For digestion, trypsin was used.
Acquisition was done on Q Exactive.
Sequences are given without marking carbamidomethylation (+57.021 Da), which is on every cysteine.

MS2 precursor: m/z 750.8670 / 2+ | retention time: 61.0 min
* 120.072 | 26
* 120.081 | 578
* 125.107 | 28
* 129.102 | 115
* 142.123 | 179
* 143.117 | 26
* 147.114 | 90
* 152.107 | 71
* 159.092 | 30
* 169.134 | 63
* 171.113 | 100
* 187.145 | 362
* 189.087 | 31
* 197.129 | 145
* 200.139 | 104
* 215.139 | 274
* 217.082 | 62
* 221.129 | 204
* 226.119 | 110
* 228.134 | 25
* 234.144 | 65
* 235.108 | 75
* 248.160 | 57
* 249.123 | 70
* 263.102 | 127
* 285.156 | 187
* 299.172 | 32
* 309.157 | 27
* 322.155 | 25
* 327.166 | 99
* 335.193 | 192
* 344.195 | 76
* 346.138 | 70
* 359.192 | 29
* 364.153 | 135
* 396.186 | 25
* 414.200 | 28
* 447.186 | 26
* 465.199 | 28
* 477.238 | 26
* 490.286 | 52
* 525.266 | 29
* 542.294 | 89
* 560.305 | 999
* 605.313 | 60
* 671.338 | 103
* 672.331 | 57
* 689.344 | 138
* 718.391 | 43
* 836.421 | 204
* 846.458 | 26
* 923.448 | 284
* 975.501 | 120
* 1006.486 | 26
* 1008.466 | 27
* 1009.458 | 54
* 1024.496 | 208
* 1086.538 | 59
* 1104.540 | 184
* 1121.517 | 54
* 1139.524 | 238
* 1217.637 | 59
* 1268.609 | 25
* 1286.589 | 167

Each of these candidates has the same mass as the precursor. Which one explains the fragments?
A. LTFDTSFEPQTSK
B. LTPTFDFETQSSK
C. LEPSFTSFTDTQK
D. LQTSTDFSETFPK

LTFDTSFEPQTSK, option A. The matched b and y ions number 12 for A, 5 for B, 1 for C and 2 for D.

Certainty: 99%
Ions assigned: Imm-F at 120.081, y1-H2O at 129.102, y1 at 147.114, a2 at 187.145, internal-TS at 189.087, b2-H2O at 197.129, b2 at 215.139, internal-DT at 217.082, internal-TF-CO at 221.129, internal-PQ at 226.119, y2 at 234.144, internal-SF at 235.108, internal-TF at 249.123, internal-FD at 263.102, internal-PQT-H2O at 309.157, internal-PQT at 327.166, y3 at 335.193, b3-H2O at 344.195, internal-TFD-H2O at 346.138, internal-TFD at 364.153, internal-PQTS at 414.200, internal-TFDT at 465.199, b4 at 477.238, y5-H2O at 542.294, y5 at 560.305, y6-H2O at 671.338, y6 at 689.344, y7 at 836.421, y8 at 923.448, y9-H2O at 1006.486, y9 at 1024.496, y10-H2O at 1121.517, y10 at 1139.524, y11 at 1286.589
Probable second peptide in the scan: VANLEEQLDLETK (2+), giving b2 at 171.113, y2 at 248.160, b3 at 285.156, y4 at 490.286, y5 at 605.313, y7 at 846.458, y8 at 975.501, y9 at 1104.540